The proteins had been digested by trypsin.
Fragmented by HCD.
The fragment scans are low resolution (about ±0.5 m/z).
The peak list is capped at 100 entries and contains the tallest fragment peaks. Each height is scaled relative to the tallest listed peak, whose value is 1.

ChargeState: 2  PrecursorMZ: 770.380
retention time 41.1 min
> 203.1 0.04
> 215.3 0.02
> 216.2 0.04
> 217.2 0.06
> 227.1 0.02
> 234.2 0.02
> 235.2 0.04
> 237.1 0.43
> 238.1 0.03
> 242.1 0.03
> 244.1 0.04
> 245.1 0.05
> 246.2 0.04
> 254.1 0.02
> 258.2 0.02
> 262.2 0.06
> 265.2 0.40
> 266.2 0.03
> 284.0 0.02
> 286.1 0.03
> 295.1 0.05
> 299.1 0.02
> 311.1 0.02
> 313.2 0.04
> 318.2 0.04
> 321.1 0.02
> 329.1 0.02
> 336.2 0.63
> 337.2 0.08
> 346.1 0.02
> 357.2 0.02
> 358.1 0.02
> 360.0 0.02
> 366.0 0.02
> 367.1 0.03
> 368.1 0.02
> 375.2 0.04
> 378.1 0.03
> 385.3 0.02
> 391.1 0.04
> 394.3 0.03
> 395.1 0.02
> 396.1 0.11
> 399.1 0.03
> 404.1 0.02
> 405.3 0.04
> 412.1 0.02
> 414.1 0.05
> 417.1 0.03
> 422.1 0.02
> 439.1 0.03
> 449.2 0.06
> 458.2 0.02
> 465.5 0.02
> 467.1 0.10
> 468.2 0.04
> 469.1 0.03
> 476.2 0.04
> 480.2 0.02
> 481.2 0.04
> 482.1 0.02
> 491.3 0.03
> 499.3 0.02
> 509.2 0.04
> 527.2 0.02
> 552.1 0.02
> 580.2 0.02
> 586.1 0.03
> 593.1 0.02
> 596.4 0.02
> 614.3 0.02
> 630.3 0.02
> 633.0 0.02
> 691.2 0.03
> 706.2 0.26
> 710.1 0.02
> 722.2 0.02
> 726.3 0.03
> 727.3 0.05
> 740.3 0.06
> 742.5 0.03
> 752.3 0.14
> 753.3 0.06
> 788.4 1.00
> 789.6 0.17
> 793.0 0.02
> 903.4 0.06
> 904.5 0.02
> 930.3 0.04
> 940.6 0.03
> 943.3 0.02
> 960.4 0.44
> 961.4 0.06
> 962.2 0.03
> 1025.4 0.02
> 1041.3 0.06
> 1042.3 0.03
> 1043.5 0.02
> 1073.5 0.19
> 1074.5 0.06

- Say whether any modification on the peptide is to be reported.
  No.

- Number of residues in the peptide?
  The peptide is 14 residues long.

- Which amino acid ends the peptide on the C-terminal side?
  Arginine (R)

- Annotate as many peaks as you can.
  - 262.2: y2+
- 375.2: y3+
- 476.2: y4+
- 788.4: y7+
- 903.4: y8+
- 960.4: y9+
- 1073.5: y10+
- 265.2: b2+
- 336.2: b3+
- 467.1: b4+
- 752.3: b7+
- 244.1: y2-H2O+
- 245.1: y2-NH3+
- 318.2: b3-H2O+
- 449.2: b4-H2O+
- 237.1: a2+
- 439.1: a4+
- 468.2: b4+ 13C
- 753.3: b7+ 13C
- 789.6: y7+ 13C
- 904.5: y8+ 13C
- 961.4: y9+ 13C
- 1074.5: y10+ 13C

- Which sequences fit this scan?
  TYAMIGDPSQTISR (confidence 99%)

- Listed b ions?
  b2, b3, b4 and b7.